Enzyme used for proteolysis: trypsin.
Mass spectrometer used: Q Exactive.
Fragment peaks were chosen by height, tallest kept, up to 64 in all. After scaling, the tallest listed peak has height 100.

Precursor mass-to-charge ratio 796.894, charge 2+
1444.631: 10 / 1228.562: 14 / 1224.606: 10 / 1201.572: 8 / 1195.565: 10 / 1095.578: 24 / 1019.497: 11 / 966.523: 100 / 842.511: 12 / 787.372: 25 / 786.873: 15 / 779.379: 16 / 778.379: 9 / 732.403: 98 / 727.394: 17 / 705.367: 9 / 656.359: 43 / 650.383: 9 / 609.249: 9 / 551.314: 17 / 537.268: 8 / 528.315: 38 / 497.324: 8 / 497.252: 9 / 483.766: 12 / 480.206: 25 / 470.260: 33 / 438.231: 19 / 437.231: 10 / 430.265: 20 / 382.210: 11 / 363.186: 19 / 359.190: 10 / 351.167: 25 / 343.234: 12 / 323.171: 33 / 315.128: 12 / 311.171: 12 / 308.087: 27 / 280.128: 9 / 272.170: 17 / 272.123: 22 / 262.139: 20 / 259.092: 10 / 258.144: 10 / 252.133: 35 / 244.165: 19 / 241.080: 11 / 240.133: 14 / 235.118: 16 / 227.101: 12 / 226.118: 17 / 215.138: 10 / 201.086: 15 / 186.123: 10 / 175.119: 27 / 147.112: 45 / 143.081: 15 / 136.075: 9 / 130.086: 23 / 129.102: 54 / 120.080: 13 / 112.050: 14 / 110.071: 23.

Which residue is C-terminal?
Lysine, i.e. K.

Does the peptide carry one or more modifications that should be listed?
No, none to report.

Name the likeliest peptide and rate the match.
EPAAEEPAAAPESPVK
Certainty: almost certain

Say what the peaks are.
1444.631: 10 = ? / 1228.562: 14 = ? / 1224.606: 10 = y12 / 1201.572: 8 = ? / 1195.565: 10 = ? / 1095.578: 24 = ? / 1019.497: 11 = ? / 966.523: 100 = y10 / 842.511: 12 = ? / 787.372: 25 = ? / 786.873: 15 = ? / 779.379: 16 = ? / 778.379: 9 = ? / 732.403: 98 = ? / 727.394: 17 = y7 / 705.367: 9 = ? / 656.359: 43 = y6 / 650.383: 9 = ? / 609.249: 9 = b6-H2O / 551.314: 17 = ? / 537.268: 8 = internal PAAAPE / 528.315: 38 = ? / 497.324: 8 = ? / 497.252: 9 = ? / 483.766: 12 = y10²⁺ / 480.206: 25 = b5-H2O / 470.260: 33 = ? / 438.231: 19 = ? / 437.231: 10 = ? / 430.265: 20 = y4 / 382.210: 11 = ? / 363.186: 19 = ? / 359.190: 10 = ? / 351.167: 25 = b4-H2O / 343.234: 12 = y3 / 323.171: 33 = ? / 315.128: 12 = ? / 311.171: 12 = internal PAAA / 308.087: 27 = ? / 280.128: 9 = b3-H2O / 272.170: 17 = ? / 272.123: 22 = internal AAE / 262.139: 20 = ? / 259.092: 10 = ? / 258.144: 10 = ? / 252.133: 35 = ? / 244.165: 19 = ? / 241.080: 11 = ? / 240.133: 14 = internal PAA / 235.118: 16 = ? / 227.101: 12 = b2 / 226.118: 17 = ? / 215.138: 10 = ? / 201.086: 15 = ? / 186.123: 10 = ? / 175.119: 27 = ? / 147.112: 45 = y1 / 143.081: 15 = ? / 136.075: 9 = ? / 130.086: 23 = y1-NH3 / 129.102: 54 = y1-H2O / 120.080: 13 = ? / 112.050: 14 = ? / 110.071: 23 = ?.

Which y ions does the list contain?
y1, y3, y4, y6, y7, y10 and y12.

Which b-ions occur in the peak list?
b2.